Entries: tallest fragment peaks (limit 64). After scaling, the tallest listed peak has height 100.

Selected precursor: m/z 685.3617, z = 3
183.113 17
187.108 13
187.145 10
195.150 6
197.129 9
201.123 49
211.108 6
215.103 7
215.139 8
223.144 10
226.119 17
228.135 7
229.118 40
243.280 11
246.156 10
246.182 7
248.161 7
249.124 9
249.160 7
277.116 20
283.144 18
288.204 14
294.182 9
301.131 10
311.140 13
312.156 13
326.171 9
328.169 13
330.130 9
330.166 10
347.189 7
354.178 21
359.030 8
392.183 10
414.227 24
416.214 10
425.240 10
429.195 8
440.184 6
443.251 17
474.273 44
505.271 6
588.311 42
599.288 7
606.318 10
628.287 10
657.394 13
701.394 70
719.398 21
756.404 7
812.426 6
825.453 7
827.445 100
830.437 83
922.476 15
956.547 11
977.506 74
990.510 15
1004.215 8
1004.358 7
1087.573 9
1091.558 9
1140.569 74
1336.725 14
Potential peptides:
1. IDTLLYLMTYPQQPMVK (prob. 0.99)
Molecular formula: C95H152N20O26S2
Theoretical neutral mass: 2053.0628 Da
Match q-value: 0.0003
Protein: DNA-directed RNA polymerase III subunit RPC2 (RET1, P22276)
Protein's organism: Saccharomyces cerevisiae
Measured neutral mass: 2053.063 Da
Order taken from the database: I1-D2, L5-Y6, L7-M8, P11-Q13, P14-M15, V16-K17
Peaks accounted for: {"a2": 201.123, "b2-18": 211.108, "b2": 229.118, "y2": 246.182, "b3-18": 312.156, "internal PMV": 328.169, "b3": 330.166, "internal PQQ": 354.178, "y7^2": 414.227, "b4-18": 425.240, "b4": 443.251, "y4": 474.273, "b6-18": 701.394, "b6": 719.398, "y7": 827.445, "y8": 990.510, "y9": 1091.558}

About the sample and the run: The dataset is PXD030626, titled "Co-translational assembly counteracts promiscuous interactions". The sample is from Saccharomyces cerevisiae. Sample conditions: material: affinity pull-down eluate. The peptides result from digestion with trypsin. The spectra were recorded on Orbitrap Fusion Lumos. Fragment peaks have been charge-reduced to 1+ wherever their charge could be determined.